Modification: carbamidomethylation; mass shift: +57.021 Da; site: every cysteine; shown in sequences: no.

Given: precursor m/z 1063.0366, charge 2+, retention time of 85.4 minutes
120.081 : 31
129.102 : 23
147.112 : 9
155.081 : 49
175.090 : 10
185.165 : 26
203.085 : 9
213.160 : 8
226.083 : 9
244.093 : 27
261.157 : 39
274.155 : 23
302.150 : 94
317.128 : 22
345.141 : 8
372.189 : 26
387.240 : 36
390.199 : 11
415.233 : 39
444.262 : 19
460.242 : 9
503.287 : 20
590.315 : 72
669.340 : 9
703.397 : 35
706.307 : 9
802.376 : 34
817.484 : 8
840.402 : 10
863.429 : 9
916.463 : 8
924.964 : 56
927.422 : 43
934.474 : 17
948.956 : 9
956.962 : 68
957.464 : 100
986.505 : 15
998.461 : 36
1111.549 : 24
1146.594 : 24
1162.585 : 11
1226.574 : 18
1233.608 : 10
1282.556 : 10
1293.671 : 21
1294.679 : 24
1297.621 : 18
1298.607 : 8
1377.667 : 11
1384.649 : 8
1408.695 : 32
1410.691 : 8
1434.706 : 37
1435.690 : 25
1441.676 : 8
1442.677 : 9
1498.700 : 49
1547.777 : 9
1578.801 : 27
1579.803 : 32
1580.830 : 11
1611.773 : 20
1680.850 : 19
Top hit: VLPGFLGGSADLASSNMTLM[Oxidation]K [toss-up, 50%]; or VLPGFLGGSADLASSNM[Oxidation]TLMK [toss-up, 45%]
The fragments leave the site open.
Measured neutral mass: 2124.059 Da
Ion assignments for the first candidate: {"Imm-F": 120.08, "y1-H2O": 129.10, "y1": 147.11, "a2": 185.17, "b2": 213.16, "internal-PGF": 302.15, "y3-NH3": 390.20, "internal-LPGF": 415.23, "y7": 840.40, "y8-CH4SO": 863.43, "y19-CH4SO(2+)": 924.96, "y8": 927.42, "y9-CH4SO": 934.47, "y19(2+)": 956.96, "y19(2+) M+1": 957.46, "y9": 998.46, "y10": 1111.55, "y11-CH4SO": 1162.59, "y11": 1226.57, "y12-CH4SO": 1233.61, "y12": 1297.62, "y14-CH4SO": 1377.67, "y13": 1384.65, "y14": 1441.68, "y14 M+1": 1442.68, "y15": 1498.70, "y16-CH4SO": 1547.78, "y16": 1611.77}

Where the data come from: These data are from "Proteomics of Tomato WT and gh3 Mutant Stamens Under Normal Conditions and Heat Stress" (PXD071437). Sample: Solanum lycopersicum. Digestion enzyme: trypsin. Data acquired on Q Exactive.